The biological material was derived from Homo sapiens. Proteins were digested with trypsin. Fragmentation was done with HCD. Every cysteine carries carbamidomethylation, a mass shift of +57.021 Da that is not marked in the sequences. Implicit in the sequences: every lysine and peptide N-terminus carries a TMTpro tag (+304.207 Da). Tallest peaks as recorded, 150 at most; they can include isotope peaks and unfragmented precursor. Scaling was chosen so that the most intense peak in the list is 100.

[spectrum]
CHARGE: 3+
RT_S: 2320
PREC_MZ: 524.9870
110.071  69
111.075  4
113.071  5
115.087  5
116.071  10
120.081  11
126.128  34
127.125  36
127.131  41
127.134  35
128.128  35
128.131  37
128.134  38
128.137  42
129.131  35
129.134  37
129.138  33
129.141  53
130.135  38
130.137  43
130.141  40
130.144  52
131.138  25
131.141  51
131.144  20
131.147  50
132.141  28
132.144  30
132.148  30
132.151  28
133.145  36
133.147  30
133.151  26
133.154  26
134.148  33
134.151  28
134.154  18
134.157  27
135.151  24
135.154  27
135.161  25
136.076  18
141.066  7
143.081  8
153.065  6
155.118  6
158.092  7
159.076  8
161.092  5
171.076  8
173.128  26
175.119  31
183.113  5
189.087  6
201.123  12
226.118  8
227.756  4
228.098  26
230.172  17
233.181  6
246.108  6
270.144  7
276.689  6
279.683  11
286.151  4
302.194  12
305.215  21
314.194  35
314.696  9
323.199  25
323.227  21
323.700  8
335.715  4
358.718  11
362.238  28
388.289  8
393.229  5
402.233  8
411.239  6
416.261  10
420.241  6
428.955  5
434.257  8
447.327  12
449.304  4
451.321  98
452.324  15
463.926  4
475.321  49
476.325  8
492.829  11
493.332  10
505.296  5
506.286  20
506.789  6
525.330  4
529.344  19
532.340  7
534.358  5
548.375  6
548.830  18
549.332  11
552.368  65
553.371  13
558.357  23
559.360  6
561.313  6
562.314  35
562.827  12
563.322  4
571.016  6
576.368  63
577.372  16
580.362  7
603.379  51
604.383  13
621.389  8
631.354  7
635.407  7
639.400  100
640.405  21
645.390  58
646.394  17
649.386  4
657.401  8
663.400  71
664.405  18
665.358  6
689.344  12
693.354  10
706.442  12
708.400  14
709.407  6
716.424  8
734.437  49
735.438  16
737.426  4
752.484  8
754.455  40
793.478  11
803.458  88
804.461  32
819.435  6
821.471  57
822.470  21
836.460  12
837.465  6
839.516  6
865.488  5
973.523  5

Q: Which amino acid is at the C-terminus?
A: Residue: lysine (K).

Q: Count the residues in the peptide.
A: 10 residues long.

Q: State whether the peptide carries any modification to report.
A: No modification to report.

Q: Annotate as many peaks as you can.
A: y1 at 451.321; y2 at 552.368; y2^2 at 276.689; y3 at 639.400; y4 at 752.484; y5 at 839.516; b1 at 362.238; b2 at 475.321; b3 at 576.368; b4 at 663.400; b5 at 734.437; b6 at 821.471; y2-H2O at 534.358; y3-H2O at 621.389; b3-H2O at 558.357; b4-H2O at 645.390; b5-H2O at 716.424; b6-H2O at 803.458; a2 at 447.327; a3 at 548.375; a4 at 635.407; a5 at 706.442; a6 at 793.478; SA-H2O internal at 141.066; SA internal at 159.076; TS-CO internal at 161.092; TS-H2O internal at 171.076; SL-CO internal at 173.128; SL-H2O internal at 183.113; TS internal at 189.087; SL internal at 201.123; SAS-H2O internal at 228.098; SAS internal at 246.108; tag ion at 305.215; reporter at 126.128; reporter at 127.125; reporter at 127.131; reporter at 127.134; reporter at 128.128; reporter at 128.131; reporter at 128.134; reporter at 128.137; reporter at 129.131; reporter at 129.134; reporter at 129.138; reporter at 129.141; reporter at 130.135; reporter at 130.137; reporter at 130.141; reporter at 130.144; reporter at 131.138; reporter at 131.141; reporter at 131.144; reporter at 131.147; reporter at 132.141; reporter at 132.144; reporter at 132.148; reporter at 132.151; reporter at 133.145; reporter at 133.147; reporter at 133.151; reporter at 133.154; reporter at 134.148; reporter at 134.151; reporter at 134.154; reporter at 134.157; reporter at 135.151; reporter at 135.154; reporter at 135.161; y1 13C at 452.324; b2 13C at 476.325; y2 13C at 553.371; b3-H2O 13C at 559.360; b3 13C at 577.372; y3 13C at 640.405; b4-H2O 13C at 646.394; b4 13C at 664.405; b5 13C at 735.438; b6-H2O 13C at 804.461; b6 13C at 822.470

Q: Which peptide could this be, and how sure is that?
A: GLTSASLSTK (firm, 99%)

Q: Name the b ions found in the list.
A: b1, b2, b3, b4, b5 and b6.